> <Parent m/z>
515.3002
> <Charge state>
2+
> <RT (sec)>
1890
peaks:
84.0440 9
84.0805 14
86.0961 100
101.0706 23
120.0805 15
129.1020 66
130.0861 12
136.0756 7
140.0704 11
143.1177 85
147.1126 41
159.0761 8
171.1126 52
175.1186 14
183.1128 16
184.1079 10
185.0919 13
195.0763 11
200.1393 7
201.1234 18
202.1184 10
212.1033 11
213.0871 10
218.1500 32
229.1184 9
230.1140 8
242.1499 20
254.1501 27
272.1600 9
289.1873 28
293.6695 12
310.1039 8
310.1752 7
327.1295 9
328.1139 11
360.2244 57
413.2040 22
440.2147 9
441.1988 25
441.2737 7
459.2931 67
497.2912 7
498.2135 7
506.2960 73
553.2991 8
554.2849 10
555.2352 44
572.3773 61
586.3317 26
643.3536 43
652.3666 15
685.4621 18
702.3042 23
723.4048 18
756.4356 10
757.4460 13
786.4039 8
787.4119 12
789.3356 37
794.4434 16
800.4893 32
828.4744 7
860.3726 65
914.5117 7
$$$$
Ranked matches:
* QTDLLVAAAK (99%)
Modifications: none; Monoisotopic mass: 1028.5866 Da; Precursor mass error: -0.7 ppm; Share of listed intensity explained: 57%; Backbone bonds with an ion: 8 of 9; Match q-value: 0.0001; Precursor neutral mass: 1028.586 Da
What each peak is: 147.1126: y1 +K, 218.1500: y2 +A, 289.1873: y3 +A, 360.2244: y4 +A, 459.2931: y5 +V, 572.3773: y6 +L, 685.4621: y7 +L, 800.4893: y8 +D, 230.1140: b2 +QT, 129.1020: y1-H2O, 130.0861: y1-NH3, 200.1393: y2-H2O, 201.1234: y2-NH3, 272.1600: y3-NH3, 212.1033: b2-H2O, 213.0871: b2-NH3, 327.1295: b3-H2O, 328.1139: b3-NH3, 440.2147: b4-H2O, 441.1988: b4-NH3, 553.2991: b5-H2O, 554.2849: b5-NH3, 652.3666: b6-H2O, 723.4048: b7-H2O, 794.4434: b8-H2O, 101.0706: a1, 202.1184: a2, 506.2960: parent-H2O++, 229.1184: int(DL), 441.2737: int(DLLV), 84.0440: imm(Q-NH3), 84.0805: imm(K-NH3), 86.0961: imm(L/I)
Apparently also in the isolation window: GIASFGYC(cam)R, 2+, precursor 515.74. Ions: 171.1126: b2, 175.1186: y1, 242.1499: b3, 498.2135: y3, 555.2352: y4, 702.3042: y5, 789.3356: y6, 860.3726: y7

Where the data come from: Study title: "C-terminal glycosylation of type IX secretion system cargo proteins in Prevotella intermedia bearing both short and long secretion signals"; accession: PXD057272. The analysed material came from Prevotella intermedia ATCC 25611 = DSM 20706. Conditions of this sample: strain: ATCC 25611; medium: brain-heart infusion and tryptic soy broth with hemin, vitamin K and cysteine; time: 24 h growth. Digestion was done with trypsin. Instrument | Orbitrap Fusion Lumos.